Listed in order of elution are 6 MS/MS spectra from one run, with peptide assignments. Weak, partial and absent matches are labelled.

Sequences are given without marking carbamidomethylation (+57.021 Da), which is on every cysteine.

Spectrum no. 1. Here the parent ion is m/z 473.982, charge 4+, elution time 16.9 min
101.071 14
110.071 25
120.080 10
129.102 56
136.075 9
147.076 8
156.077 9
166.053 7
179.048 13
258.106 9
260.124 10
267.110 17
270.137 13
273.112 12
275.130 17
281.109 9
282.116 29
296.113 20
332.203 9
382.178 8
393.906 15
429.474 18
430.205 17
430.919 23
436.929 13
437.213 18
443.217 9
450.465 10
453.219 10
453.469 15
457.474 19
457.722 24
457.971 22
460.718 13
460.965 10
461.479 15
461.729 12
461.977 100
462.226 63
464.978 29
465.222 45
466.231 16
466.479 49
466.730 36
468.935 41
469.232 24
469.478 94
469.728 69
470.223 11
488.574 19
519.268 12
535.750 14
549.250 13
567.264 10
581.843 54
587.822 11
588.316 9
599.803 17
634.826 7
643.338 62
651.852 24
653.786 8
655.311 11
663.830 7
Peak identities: no ion series assigned
Best candidate: no confident match

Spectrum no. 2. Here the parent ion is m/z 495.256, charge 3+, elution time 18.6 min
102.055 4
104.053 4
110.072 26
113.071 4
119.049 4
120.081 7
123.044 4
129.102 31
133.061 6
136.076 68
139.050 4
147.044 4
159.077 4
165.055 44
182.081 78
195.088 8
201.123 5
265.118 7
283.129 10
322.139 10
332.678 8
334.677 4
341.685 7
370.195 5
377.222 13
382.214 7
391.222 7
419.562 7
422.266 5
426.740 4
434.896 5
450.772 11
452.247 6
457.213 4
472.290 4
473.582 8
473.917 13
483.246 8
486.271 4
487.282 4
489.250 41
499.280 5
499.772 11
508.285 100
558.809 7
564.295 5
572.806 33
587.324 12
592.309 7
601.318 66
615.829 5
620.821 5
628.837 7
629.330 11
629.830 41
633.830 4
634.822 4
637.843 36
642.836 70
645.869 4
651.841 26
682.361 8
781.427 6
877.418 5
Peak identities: y(1) +Y at 182.081, y(2) +T at 283.129, b(8)^2 at 450.772, b(9)^2 +D at 508.285, b(10)^2 +E at 572.806, b(11)^2 +G at 601.318, b(12)^2 +T at 651.841, y(2)-H2O at 265.118, y(3)-H2O at 322.139, b(9)-H2O^2 at 499.280, b(9)-NH3^2 at 499.772, b(10)-NH3^2 at 564.295, b(11)-H2O^2 at 592.309, b(12)-H2O^2 at 642.836, precursor-H2O^3 at 489.250, internal GT at 159.077, internal SI at 201.123, imm(E) at 102.055, imm(Y) at 136.076
Best candidate: RKRTSSIADEGTY
Est. probability: 0.90
Other candidates: n/a
Mods: none
Protein match: Unconventional myosin-Va (MYO5A, Q9Y4I1)
Location: 1647-1659

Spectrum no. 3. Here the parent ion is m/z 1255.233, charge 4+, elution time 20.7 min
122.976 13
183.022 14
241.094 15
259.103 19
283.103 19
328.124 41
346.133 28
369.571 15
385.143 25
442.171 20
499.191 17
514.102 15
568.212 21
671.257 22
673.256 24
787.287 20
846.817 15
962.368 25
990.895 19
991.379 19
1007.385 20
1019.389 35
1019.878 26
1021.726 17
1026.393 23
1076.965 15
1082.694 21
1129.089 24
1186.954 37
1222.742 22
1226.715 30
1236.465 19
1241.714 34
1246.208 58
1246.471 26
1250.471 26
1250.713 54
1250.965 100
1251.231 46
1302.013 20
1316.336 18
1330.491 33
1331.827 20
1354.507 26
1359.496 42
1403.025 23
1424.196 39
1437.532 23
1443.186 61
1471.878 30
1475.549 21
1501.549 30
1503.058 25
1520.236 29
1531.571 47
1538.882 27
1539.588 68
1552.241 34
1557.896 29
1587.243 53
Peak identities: no ion series assigned
Best candidate: no peptide assigned

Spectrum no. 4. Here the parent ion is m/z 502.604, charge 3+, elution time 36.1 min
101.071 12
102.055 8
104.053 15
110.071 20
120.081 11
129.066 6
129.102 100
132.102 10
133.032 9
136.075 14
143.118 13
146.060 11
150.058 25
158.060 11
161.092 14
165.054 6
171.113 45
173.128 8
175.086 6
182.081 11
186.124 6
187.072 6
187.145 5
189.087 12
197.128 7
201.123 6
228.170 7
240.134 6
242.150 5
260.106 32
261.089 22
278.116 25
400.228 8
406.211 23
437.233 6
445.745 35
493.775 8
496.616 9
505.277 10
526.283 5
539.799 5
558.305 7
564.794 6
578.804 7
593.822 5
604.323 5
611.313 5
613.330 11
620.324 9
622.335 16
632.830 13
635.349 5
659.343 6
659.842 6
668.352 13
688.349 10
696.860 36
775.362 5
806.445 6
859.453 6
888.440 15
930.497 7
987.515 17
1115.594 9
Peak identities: y(1) +M at 150.058, y(2) +Q at 278.116, y(3) +K at 406.211, y(4) +V at 505.277, y(7) +STI at 806.445, y(10)^2 +SGK at 539.799, y(11)^2 +E at 604.323, y(12)^2 +G at 632.830, y(13)^2 +A at 668.352, y(14)^2 +G at 696.860, b(2) +LG at 171.113, b(3) +A at 242.150, b(10) at 888.440, y(2)-H2O at 260.106, y(2)-NH3 at 261.089, y(13)-H2O^2 at 659.343, y(13)-NH3^2 at 659.842, y(14)-NH3^2 at 688.349, a(2) at 143.118, imm(Q) at 101.071, imm(E) at 102.055, imm(M) at 104.053
Best candidate: LGAGESGKSTIVKQM
Est. probability: 0.90
Other candidates: n/a
Mods: none

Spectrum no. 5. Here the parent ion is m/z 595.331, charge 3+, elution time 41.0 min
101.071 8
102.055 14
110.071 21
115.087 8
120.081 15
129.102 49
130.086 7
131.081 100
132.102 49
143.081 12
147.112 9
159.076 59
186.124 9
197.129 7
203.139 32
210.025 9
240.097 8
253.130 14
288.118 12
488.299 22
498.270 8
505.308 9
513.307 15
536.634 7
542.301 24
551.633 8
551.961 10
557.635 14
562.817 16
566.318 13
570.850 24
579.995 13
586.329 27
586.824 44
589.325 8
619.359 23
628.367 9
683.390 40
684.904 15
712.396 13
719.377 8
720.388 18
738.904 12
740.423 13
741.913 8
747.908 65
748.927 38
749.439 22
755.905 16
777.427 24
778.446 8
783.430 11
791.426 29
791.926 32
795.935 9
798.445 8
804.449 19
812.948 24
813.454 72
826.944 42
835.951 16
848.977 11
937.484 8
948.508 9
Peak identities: y(1) +L at 132.102, y(2) +A at 203.139, y(10)^2 at 570.850, y(11)^2 +D at 628.367, y(12)^2 +L at 684.904, y(13)^2 +Q at 748.927, y(14)^2 +E at 813.454, y(15)^2 +A at 848.977, y(15)^3 at 566.318, b(2) +SA at 159.076, b(3) +E at 288.118, b(12)^2 at 720.388, b(13)^2 +A at 755.905, b(14)^2 +A at 791.426, b(15)^2 +A at 826.944, y(11)-H2O^2 at 619.359, y(13)-NH3^2 at 740.423, y(14)-H2O^2 at 804.449, a(2) at 131.081, precursor-H2O^3 at 589.325, internal AA-CO at 115.087, internal AA at 143.081, imm(Q) at 101.071, imm(E) at 102.055, b(14)^2 isotope at 791.926
Best candidate: SAEQLDRIQRNKAAAL
Est. probability: 0.99
Other candidates: n/a
Mods: none
Protein match: Uracil-DNA glycosylase (UNG, P13051)
Location: 67-82

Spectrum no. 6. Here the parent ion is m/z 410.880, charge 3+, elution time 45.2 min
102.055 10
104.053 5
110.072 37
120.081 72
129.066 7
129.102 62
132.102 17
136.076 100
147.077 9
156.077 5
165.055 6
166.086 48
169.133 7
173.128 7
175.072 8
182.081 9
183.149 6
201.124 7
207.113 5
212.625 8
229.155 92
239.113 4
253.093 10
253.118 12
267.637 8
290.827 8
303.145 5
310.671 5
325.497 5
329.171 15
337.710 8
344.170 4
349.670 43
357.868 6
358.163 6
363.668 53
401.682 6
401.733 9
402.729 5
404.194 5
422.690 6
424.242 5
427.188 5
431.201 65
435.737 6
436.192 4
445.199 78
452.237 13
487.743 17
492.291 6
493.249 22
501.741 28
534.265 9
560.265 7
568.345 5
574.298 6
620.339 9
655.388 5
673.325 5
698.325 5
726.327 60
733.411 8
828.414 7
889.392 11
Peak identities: y(1) +L at 132.102, y(2) +P at 229.155, b(2) +SS at 175.072, b(7) at 726.327, b(7)^2 at 363.668, b(8) +Y at 889.392, b(8)^2 at 445.199, b(9)^2 +I at 501.741, b(8)-H2O^2 at 436.192, a(2) at 147.077, imm(H) at 110.072, imm(Y) at 136.076
Best candidate: SSSGRNHYIPL
Est. probability: 0.90
Other candidates: n/a
Mods: none
Protein match: Deubiquitinating protein VCPIP1 (VCPIP1, Q96JH7)
Location: 348-358

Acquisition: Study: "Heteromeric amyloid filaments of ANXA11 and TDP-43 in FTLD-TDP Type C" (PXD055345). The sample was prepared from Homo sapiens. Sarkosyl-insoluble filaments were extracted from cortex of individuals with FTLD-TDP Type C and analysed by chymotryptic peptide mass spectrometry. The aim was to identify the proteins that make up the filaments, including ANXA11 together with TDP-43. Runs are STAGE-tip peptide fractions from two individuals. Recorded for this sample: material: prefrontal cortex, sarkosyl-insoluble filament extract; clinical group: FTLD-TDP type C; extract: sarkosyl-insoluble, chymotrypsin digest; fraction: 3. Proteolysis: chymotrypsin. Acquired on Q Exactive Plus with HCD.